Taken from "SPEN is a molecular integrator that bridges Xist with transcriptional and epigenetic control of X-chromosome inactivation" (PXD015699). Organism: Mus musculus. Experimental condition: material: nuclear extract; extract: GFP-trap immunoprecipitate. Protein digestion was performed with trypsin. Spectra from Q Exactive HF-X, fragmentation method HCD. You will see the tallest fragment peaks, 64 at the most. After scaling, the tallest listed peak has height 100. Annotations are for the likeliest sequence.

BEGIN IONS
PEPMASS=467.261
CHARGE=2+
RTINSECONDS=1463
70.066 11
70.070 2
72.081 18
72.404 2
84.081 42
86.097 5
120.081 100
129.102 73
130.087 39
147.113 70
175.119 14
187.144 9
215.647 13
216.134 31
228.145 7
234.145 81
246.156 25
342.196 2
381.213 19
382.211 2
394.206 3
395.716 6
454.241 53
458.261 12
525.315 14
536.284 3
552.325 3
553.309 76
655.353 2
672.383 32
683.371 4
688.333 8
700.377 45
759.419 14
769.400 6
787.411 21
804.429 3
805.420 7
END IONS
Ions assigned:
* 70.066 = imm(P)
* 72.081 = imm(V)
* 84.081 = imm(K-NH3)
* 120.081 = imm(F)
* 129.102 = y1-H2O
* 130.087 = y1-NH3
* 147.113 = y1
* 216.134 = y2-H2O
* 228.145 = b2
* 234.145 = y2
* 381.213 = y3
* 394.206 = b7 2+
* 454.241 = b4
* 458.261 = p-H2O 2+
* 525.315 = a5
* 536.284 = b5-NH3
* 553.309 = b5
* 672.383 = a6
* 700.377 = b6
* 759.419 = a7
* 769.400 = b7-H2O
* 787.411 = b7
Match: RAPEVFSK [almost certain]
PTMs: none
Monoisotopic mass: 932.5080 Da
Explained intensity: 88%
Cleavages seen: 5 of 7
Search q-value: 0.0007
Source protein: Sal-like protein 4 (Sall4, Q8BX22)
Residues: 958-965
Precursor neutral mass: 932.507 Da